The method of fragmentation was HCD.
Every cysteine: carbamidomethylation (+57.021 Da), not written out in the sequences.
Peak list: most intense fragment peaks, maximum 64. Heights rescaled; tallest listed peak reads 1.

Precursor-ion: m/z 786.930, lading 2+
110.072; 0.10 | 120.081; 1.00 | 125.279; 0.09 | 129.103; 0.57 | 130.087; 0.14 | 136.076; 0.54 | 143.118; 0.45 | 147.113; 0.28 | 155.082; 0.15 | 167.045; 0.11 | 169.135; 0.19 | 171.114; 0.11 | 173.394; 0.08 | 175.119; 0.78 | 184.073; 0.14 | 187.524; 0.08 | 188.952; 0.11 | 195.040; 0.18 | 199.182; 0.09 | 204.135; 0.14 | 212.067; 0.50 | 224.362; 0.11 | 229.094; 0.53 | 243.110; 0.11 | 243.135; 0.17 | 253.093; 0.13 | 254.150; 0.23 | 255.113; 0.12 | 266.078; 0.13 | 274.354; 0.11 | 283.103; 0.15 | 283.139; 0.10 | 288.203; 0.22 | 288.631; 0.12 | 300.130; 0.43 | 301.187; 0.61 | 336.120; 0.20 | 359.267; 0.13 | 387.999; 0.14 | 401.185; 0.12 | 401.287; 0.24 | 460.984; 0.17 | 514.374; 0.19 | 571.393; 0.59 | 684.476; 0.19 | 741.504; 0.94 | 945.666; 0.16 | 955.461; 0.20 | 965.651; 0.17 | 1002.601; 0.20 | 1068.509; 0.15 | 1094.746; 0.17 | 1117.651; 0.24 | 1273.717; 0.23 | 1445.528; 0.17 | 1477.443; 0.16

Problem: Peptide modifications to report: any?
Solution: None.

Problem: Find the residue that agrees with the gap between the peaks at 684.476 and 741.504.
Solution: The interval measures 57.028 and matches glycine (G), residue mass 57.021.

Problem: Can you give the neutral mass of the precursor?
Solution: First m/z − 1.00728, then × 2: 1571.845 Da.

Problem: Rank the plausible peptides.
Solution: NNAGVDNFGLGLLLR
Estimated probability: 0.99

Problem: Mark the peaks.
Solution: 120.08 imm. F; 143.12 int GL-CO; 171.11 int GL; 175.12 y1; 212.07 b2-NH3; 229.09 b2; 243.11 int NAG; 283.10 b3-NH3; 288.20 y2; 300.13 b3; 401.29 y3; 514.37 y4; 571.39 y5; 684.48 y6; 741.50 y7; 1002.60 y9; 1117.65 y10; 1273.72 y12

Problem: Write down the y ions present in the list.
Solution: y1, y2, y3, y4, y5, y6, y7, y9, y10 and y12.

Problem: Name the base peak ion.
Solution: That's imm. F at m/z 120.081, in other words the immonium ion of phenylalanine.

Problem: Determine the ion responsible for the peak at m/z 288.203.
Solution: The signal at m/z 288.203 is annotated y2: the last 2 residues (LR), charge 1+.